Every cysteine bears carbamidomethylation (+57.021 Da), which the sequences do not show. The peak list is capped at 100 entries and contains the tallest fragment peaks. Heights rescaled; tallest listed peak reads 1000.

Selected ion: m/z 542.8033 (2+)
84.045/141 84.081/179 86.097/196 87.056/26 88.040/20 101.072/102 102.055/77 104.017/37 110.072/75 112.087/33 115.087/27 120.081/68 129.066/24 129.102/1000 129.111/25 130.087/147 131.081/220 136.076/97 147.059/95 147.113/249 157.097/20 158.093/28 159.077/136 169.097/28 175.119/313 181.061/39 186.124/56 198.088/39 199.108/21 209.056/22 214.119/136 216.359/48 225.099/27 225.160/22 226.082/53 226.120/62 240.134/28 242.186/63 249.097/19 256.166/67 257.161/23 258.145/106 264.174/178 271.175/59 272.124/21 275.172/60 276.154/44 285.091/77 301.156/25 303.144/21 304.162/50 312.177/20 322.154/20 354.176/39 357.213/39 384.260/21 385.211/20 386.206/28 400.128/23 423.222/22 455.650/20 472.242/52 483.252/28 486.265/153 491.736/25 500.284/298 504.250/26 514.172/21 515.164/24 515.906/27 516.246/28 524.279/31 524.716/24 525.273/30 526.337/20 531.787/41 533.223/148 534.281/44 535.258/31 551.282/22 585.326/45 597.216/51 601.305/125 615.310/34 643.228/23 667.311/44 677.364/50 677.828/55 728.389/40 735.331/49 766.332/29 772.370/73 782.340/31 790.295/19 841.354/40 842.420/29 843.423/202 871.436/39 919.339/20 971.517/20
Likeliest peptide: IKDLN(+0.98)PQQK, probability 99%
Modifications: deamidation on N5; Formula: C47H81N13O16; Cleavages seen: 7 of 8; Protein match: Uncharacterized protein (Esi_0020_0174, D8LI04); Residues: 110-118; Organism: Ectocarpus siliculosus
Marked peaks: 147.113 is y1, 275.172 is y2, 500.284 is y4, 615.310 is y5, 728.389 is y6, 843.423 is y7, 971.517 is y8, 486.265 is y8^2, 242.186 is b2, 357.213 is b3, 585.326 is b5, 129.102 is y1-H2O, 130.087 is y1-NH3, 257.161 is y2-H2O, 258.145 is y2-NH3, 386.206 is y3-NH3, 483.252 is y4-NH3, 225.160 is b2-NH3, 354.176 is PQQ internal, 472.242 is KDLN(+0.98) internal, 84.045 is imm. Q-NH3, 84.081 is imm. K-NH3, 86.097 is imm. L/I, 88.040 is imm. D, 101.072 is imm. Q

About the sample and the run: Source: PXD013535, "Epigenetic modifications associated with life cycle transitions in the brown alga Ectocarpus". Source organism: Ectocarpus siliculosus. Sample details: strain: Ec32; material: histones from isolated nuclei; extract: acid-extracted histones, SDS-PAGE gel band, protease digest. Protease for the digest: trypsin. Fragmentation by HCD; spectra measured on Q Exactive HF-X.